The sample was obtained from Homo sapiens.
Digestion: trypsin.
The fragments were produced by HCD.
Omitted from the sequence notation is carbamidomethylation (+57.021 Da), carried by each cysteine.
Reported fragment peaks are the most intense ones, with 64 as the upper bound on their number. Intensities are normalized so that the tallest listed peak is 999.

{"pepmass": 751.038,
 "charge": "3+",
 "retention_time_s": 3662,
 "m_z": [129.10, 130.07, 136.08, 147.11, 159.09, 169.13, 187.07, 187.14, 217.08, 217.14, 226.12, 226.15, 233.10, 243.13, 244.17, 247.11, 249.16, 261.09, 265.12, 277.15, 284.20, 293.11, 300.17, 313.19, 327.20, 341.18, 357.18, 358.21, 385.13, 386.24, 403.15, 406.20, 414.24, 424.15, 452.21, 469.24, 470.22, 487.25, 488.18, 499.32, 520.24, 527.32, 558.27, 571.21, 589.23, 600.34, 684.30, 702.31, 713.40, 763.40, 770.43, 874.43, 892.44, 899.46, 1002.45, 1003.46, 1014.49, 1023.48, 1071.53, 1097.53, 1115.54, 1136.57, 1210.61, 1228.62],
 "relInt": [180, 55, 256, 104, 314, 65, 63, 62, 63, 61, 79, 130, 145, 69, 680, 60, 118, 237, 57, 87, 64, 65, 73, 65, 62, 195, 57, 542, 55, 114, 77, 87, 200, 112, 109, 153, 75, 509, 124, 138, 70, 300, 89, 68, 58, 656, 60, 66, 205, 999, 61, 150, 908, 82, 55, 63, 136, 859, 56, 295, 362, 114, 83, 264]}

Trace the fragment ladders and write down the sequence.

For the precursor at m/z 751.038 in charge state 3+, the neutral mass is 2250.092 Da.

y ions read from the C-terminal end; the starting point is water plus a proton (19.018):
y1 147.11: +128.09 = K
y2 244.17: +97.06 = P
y3 358.21: +114.04 = N
y4 487.25: +129.04 = E
y5 600.34: +113.09 = L/I
y6 763.40: +163.06 = Y
y7 892.44: +129.04 = E
y8 1023.48: +131.04 = M
y9 1136.57: +113.09 = L/I
What is left from the last y ion to MH+: 1114.53 = a gap (residues unknown)

b ions: N-terminus first, starting mass one proton (1.007):
b? 414.24: +413.23 = a gap (residues unknown)
b? 527.32: +113.08 = L/I
b? 713.40: +186.08 = W
b? 770.43: +57.03 = G
b? 899.46: +129.03 = E
b? 1014.49: +115.03 = D
b? 1115.54: +101.05 = T
b? 1228.62: +113.08 = L/I

Together the steps give [413.23 Da]LWGEDTLMEYLENPK, with each open stretch written as its mass. L = Leu or Ile.

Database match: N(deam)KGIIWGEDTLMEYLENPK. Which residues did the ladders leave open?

The gap of 413.23 is N(deam)KGI, calculated 413.227.
Peptide mass: 2250.088 Da (calculated).

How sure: confident
Matched peaks: 147.11: y1 +K, 244.17: y2 +P, 358.21: y3 +N, 487.25: y4 +E, 600.34: y5 +L, 763.40: y6 +Y, 892.44: y7 +E, 1023.48: y8 +M, 1136.57: y9 +L, 414.24: b4, 527.32: b5 +I, 713.40: b6 +W, 770.43: b7 +G, 899.46: b8 +E, 1014.49: b9 +D, 1115.54: b10 +T, 558.27: b10^2+, 1228.62: b11 +L, 129.10: y1-H2O, 226.15: y2-H2O, 341.18: y3-NH3, 469.24: y4-H2O, 470.22: y4-NH3, 874.43: y7-H2O, 226.12: b2-H2O, 1097.53: b10-H2O, 1210.61: b11-H2O, 386.24: a4, 499.32: a5, 187.07: internal GE, 217.08: internal DT, 233.10: internal ME-CO, 243.13: internal LE, 249.16: internal YL-CO, 261.09: internal ME, 265.12: internal EY-CO, 277.15: internal YL, 284.20: internal GII, 293.11: internal EY, 300.17: internal IW, 357.18: internal LEN, 403.15: internal GEDT, 406.20: internal EYL, 424.15: internal MEY, 488.18: internal WGED, 520.24: internal YLEN, 136.08: imm Y, 159.09: imm W